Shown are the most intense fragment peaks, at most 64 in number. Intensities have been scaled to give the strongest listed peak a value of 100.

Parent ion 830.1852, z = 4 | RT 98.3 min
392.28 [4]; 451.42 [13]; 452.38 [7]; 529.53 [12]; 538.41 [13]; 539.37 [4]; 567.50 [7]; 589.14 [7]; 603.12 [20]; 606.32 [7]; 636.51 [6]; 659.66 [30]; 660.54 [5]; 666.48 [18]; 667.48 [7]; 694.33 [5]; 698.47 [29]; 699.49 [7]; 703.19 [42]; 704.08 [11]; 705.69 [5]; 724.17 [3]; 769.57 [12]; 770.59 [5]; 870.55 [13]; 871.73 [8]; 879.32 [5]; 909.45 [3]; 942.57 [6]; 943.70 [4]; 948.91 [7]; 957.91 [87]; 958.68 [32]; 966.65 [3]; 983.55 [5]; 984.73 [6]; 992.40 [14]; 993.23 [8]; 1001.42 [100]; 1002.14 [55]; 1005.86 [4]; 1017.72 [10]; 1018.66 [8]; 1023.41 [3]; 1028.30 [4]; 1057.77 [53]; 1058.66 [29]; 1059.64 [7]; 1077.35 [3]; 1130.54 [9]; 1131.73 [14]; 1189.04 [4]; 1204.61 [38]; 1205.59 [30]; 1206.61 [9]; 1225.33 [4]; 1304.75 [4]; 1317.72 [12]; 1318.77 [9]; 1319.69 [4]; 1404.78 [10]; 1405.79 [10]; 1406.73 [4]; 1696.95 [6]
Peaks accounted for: 451.42 = y1 +K[iTRAQ8plex], 538.41 = y2 +S, 698.47 = y3 +C[Carbamidomethyl], 769.57 = y4 +A, 870.55 = y5 +T, 1017.72 = y6 +F, 957.91 = y15^2, 1001.42 = y16^2 +S, 1057.77 = y17^2 +I, 452.38 = b1 +[iTRAQ8plex]-F, 567.50 = b2 +D, 666.48 = b3 +V, 942.57 = b5 +FE, 529.53 = b6^2 +D, 1204.61 = b7 +F, 603.12 = b7^2, 1317.72 = b8 +I, 659.66 = b8^2, 1404.78 = b9 +S, 703.19 = b9^2, 667.48 = b3 13C, 699.49 = y3 13C, 770.59 = y4 13C, 871.73 = y5 13C, 943.70 = b5 13C, 1018.66 = y6 13C, 1205.59 = b7 13C, 1318.77 = b8 13C, 1405.79 = b9 13C
Ranked matches:
1) [iTRAQ8plex]-FDVFEDFISPTTAAQTLLFTAC[Carbamidomethyl]SK[iTRAQ8plex] (99%)
Modifications: an iTRAQ 8-plex tag on the N-terminus, carbamidomethylation on C22 and an iTRAQ 8-plex tag on K24 | Calculated monoisotopic mass: 3316.7151 Da | Share of listed intensity explained: 67% | Observed mass: 3316.712 Da | Residues whose order the peaks leave open: F4-E5, P10-L18

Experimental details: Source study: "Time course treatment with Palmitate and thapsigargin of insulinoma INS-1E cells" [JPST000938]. The sample was prepared from Rattus rattus. Recorded for this sample: material: INS-1E insulinoma cells; strain: INS-1E. Digested with trypsin. Mass spectrometer: LTQ Orbitrap Velos. Fragmentation method: CID. The fragment scans are low resolution (about ±0.5 m/z).